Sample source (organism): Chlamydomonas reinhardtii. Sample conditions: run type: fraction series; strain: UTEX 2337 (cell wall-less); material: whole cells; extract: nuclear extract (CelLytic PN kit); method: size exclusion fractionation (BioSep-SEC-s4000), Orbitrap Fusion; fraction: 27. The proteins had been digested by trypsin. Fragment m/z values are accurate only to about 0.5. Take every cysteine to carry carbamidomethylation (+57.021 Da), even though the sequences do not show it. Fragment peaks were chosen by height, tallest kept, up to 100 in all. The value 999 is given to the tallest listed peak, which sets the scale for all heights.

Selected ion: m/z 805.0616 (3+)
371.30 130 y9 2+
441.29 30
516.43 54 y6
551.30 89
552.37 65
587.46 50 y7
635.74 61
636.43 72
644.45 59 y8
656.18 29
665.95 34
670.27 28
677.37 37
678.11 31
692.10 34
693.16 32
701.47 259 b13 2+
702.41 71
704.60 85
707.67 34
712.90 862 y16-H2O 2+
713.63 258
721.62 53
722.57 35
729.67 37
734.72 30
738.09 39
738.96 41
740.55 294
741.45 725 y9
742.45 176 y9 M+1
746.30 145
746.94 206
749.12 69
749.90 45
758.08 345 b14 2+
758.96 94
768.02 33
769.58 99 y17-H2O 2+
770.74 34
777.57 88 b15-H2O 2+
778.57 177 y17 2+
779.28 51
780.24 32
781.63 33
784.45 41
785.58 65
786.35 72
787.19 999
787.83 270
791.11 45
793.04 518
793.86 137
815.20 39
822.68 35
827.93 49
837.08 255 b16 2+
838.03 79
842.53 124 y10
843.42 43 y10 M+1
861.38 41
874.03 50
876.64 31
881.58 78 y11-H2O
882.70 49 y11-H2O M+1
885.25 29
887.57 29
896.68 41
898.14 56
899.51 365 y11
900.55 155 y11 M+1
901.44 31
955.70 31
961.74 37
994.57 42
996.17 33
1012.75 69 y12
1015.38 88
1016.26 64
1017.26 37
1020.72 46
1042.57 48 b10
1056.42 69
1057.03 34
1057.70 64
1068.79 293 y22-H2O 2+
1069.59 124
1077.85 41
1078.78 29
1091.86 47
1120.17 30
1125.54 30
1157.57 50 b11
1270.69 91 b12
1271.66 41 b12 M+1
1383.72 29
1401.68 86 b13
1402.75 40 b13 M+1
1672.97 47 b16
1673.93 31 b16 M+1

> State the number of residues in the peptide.
Length: 25 residues.

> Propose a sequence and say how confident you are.
1) GTTPENEELADLMLGTPGAAAAAGR (confident)

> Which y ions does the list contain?
y6, y7, y8, y9, y10, y11, y12 and y17.